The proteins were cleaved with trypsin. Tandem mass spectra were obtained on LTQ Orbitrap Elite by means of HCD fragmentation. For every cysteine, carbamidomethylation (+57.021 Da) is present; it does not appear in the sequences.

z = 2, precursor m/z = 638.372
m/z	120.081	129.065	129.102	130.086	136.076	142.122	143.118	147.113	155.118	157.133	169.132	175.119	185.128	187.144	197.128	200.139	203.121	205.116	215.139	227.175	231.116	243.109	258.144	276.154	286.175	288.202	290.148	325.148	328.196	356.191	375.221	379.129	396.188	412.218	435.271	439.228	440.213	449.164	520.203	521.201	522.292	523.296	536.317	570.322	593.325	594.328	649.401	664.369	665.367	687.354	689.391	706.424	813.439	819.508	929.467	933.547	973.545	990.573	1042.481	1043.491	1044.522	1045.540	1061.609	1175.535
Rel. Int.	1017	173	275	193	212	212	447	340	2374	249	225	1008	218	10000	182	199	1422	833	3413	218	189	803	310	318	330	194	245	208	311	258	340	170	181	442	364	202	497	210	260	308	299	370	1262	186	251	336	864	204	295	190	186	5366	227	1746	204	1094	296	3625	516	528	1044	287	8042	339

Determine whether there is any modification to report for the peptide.
No, there is none to report.

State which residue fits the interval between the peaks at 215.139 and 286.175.
Peak-to-peak difference 71.036; matches alanine (A), residue mass 71.037.

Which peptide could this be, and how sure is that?
- TLAGNLGLTFLR [near certain]

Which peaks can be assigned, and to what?
175.119,y1 +R
288.202,y2 +L
435.271,y3 +F
536.317,y4 +T
649.401,y5 +L
706.424,y6 +G
819.508,y7 +L
933.547,y8 +N
990.573,y9 +G
1061.609,y10 +A
215.139,b2 +TL
286.175,b3 +A
570.322,b6 +GNL
689.391,y6-NH3
973.545,y9-NH3
197.128,b2-H2O
439.228,b5-H2O
440.213,b5-NH3
187.144,a2
129.065,int. AG
157.133,int. LA-CO
185.128,int. LA
243.109,int. AGN
356.191,int. LAGN
120.081,immonium F